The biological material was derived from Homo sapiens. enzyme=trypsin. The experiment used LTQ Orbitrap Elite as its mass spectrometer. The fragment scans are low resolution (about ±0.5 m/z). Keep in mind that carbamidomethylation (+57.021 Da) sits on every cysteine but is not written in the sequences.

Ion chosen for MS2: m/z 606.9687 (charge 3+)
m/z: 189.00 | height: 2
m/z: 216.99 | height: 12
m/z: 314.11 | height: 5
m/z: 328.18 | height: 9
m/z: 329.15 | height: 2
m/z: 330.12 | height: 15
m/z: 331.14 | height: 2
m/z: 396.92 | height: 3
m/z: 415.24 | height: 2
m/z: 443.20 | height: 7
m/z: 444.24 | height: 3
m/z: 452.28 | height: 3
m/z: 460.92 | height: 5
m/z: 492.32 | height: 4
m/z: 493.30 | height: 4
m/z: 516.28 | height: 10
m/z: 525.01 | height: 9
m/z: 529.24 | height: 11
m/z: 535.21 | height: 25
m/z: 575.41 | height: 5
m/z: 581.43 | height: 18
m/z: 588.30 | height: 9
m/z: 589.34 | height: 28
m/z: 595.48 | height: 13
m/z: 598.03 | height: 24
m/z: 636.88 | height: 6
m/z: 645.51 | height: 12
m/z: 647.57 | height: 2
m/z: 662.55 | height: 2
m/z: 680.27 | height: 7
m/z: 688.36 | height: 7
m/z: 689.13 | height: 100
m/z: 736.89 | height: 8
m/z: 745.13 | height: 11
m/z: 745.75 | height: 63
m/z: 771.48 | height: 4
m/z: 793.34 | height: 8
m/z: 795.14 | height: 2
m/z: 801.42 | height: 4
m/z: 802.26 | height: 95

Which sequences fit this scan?
1. SELLSQLQQHEEESR[+6.0201] [99%]

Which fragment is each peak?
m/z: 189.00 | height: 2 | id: a2
m/z: 216.99 | height: 12 | id: b2
m/z: 314.11 | height: 5 | id: ?
m/z: 328.18 | height: 9 | id: y5(2+)
m/z: 329.15 | height: 2 | id: ?
m/z: 330.12 | height: 15 | id: b3
m/z: 331.14 | height: 2 | id: ?
m/z: 396.92 | height: 3 | id: ?
m/z: 415.24 | height: 2 | id: ?
m/z: 443.20 | height: 7 | id: b4
m/z: 444.24 | height: 3 | id: b4 isotope
m/z: 452.28 | height: 3 | id: ?
m/z: 460.92 | height: 5 | id: y7(2+)
m/z: 492.32 | height: 4 | id: ?
m/z: 493.30 | height: 4 | id: ?
m/z: 516.28 | height: 10 | id: ?
m/z: 525.01 | height: 9 | id: y8(2+)
m/z: 529.24 | height: 11 | id: ?
m/z: 535.21 | height: 25 | id: y13(3+)
m/z: 575.41 | height: 5 | id: ?
m/z: 581.43 | height: 18 | id: y9(2+)
m/z: 588.30 | height: 9 | id: ?
m/z: 589.34 | height: 28 | id: ?
m/z: 595.48 | height: 13 | id: ?
m/z: 598.03 | height: 24 | id: ?
m/z: 636.88 | height: 6 | id: ?
m/z: 645.51 | height: 12 | id: y10(2+)
m/z: 647.57 | height: 2 | id: b11(2+)
m/z: 662.55 | height: 2 | id: ?
m/z: 680.27 | height: 7 | id: ?
m/z: 688.36 | height: 7 | id: ?
m/z: 689.13 | height: 100 | id: y11(2+)
m/z: 736.89 | height: 8 | id: ?
m/z: 745.13 | height: 11 | id: ?
m/z: 745.75 | height: 63 | id: y12(2+)
m/z: 771.48 | height: 4 | id: b7
m/z: 793.34 | height: 8 | id: ?
m/z: 795.14 | height: 2 | id: ?
m/z: 801.42 | height: 4 | id: ?
m/z: 802.26 | height: 95 | id: y13(2+)

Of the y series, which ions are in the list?
y5, y7, y8, y9, y10, y11, y12 and y13.

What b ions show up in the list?
b2, b3, b4, b7 and b11.

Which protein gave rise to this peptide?
Small ribosomal subunit protein mS31 (MRPS31, Q92665), residues 175 to 189.